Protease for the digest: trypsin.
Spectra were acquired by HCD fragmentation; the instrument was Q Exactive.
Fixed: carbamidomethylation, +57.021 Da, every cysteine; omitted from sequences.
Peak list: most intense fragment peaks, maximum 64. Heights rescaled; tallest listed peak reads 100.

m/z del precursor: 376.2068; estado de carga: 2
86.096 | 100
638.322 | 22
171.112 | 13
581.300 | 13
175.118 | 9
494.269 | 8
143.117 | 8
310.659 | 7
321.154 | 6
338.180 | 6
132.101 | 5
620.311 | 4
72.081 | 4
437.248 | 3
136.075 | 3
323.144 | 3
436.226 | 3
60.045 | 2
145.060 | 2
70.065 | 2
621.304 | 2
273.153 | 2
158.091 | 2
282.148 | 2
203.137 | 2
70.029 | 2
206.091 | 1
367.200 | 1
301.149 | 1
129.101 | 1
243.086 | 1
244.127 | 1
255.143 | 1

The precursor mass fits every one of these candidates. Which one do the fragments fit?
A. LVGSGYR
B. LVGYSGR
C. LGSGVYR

Answer C: LGSGVYR.

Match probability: 0.99
Fragment annotation: 60.045 immonium S; 72.081 immonium V; 86.096 immonium L/I; 136.075 immonium Y; 143.117 a2; 145.060 int GS; 158.091 y1-NH3; 171.112 b2; 175.118 y1; 244.127 int SGV; 282.148 y5-H2O++; 301.149 int GSGV; 310.659 y6-H2O++; 321.154 y2-NH3; 338.180 y2; 367.200 p-H2O++; 437.248 y3; 494.269 y4; 581.300 y5; 620.311 y6-H2O; 638.322 y6